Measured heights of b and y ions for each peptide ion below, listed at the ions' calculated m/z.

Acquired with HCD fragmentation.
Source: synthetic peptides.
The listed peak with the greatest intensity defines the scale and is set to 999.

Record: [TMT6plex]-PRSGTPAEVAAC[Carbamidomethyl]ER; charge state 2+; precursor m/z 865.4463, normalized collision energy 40
175.119 = 999 = y1
304.162 = 110 = y2
483.324 = 120 = b2
513.282 = 649 = b8^2+
562.817 = 350 = b9^2+
570.356 = 70 = b3
598.335 = 350 = b10^2+
606.266 = 120 = y5
633.854 = 150 = b11^2+
705.335 = 280 = y6
778.390 = 130 = b13^2+
896.515 = 120 = b7
1002.467 = 300 = y9
1025.558 = 410 = b8
1160.536 = 120 = y11
1195.663 = 120 = b10
1247.568 = 140 = y12
1555.774 = 160 = b13

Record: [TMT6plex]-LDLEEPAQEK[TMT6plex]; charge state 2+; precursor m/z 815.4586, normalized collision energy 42
343.254 = 200 = b1
376.276 = 320 = y1
458.281 = 999 = b2
505.318 = 160 = y2
571.365 = 210 = b3
633.377 = 110 = y3
644.335 = 50 = y9^2+
700.408 = 380 = b4
704.414 = 60 = y4
829.450 = 230 = b5
926.503 = 50 = b6
930.509 = 40 = y6
997.540 = 30 = b7
1059.552 = 20 = y7
1125.599 = 20 = b8
1172.636 = 30 = y8
1254.641 = 10 = b9
1287.663 = 20 = y9

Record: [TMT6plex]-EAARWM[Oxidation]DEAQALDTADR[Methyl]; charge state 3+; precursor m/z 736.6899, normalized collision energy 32
189.135 = 999 = y1
304.162 = 30 = y2
329.198 = 180 = b4^2+
359.213 = 100 = b1
375.199 = 60 = y3
422.237 = 50 = b5^2+
430.250 = 50 = b2
476.246 = 779 = y4
487.749 = 30 = y9^2+
495.755 = 30 = b6^2+
501.287 = 70 = b3
553.269 = 519 = b7^2+
591.273 = 160 = y5
617.790 = 170 = b8^2+
653.308 = 90 = b9^2+
657.388 = 30 = b4
704.357 = 220 = y6
717.338 = 300 = b10^2+
752.856 = 270 = b11^2+
775.394 = 280 = y7
809.398 = 120 = b12^2+
866.912 = 460 = b13^2+
903.453 = 100 = y8
917.436 = 40 = b14^2+
925.429 = 80 = y16^2+
952.954 = 20 = b15^2+
974.490 = 190 = y9
1010.468 = 260 = b16^2+
1103.533 = 280 = y10
1218.560 = 50 = y11

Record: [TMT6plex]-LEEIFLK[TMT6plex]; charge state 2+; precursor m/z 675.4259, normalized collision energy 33
343.254 = 849 = b1
376.276 = 929 = y1
472.297 = 739 = b2
489.360 = 559 = y2
601.339 = 999 = b3
636.428 = 919 = y3
714.424 = 869 = b4
749.512 = 589 = y4
861.492 = 549 = b5
878.555 = 480 = y5
974.576 = 330 = b6
1007.597 = 599 = y6

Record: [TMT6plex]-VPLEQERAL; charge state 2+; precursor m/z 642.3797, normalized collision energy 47
132.102 = 80 = y1
203.139 = 80 = y2
329.239 = 999 = b1
359.240 = 270 = y3
426.291 = 100 = b2
488.283 = 60 = y4
539.375 = 260 = b3
541.314 = 10 = b7^2+
616.341 = 150 = y5
668.418 = 170 = b4
745.384 = 80 = y6
796.477 = 40 = b5
858.468 = 60 = y7
925.519 = 20 = b6
955.521 = 260 = y8